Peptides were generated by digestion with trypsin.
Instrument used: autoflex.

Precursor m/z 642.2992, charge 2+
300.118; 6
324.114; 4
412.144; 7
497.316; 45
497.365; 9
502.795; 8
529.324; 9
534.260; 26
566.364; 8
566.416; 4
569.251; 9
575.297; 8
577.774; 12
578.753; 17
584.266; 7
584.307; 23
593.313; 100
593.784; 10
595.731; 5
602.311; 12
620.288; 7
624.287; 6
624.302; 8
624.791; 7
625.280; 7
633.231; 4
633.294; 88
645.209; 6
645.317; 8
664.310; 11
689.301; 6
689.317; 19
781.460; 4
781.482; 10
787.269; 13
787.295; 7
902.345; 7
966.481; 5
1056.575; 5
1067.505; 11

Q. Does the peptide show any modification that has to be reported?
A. Yes, it has phosphorylation on S7.

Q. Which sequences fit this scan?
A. ESTSSKS(ph)PPRK, probability 0.98

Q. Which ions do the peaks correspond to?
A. 300.118: b3-H2O; 497.316: y4; 534.260: y9²⁺; 569.251: b10²⁺; 577.774: y10²⁺; 593.313: parent-H3PO4²⁺; 620.288: b6; 633.294: parent-H2O²⁺; 664.310: y5; 689.317: b7-H3PO4; 781.460: y7-H3PO4; 787.295: b7; 966.481: y8; 1056.575: y10-H3PO4; 1067.505: y9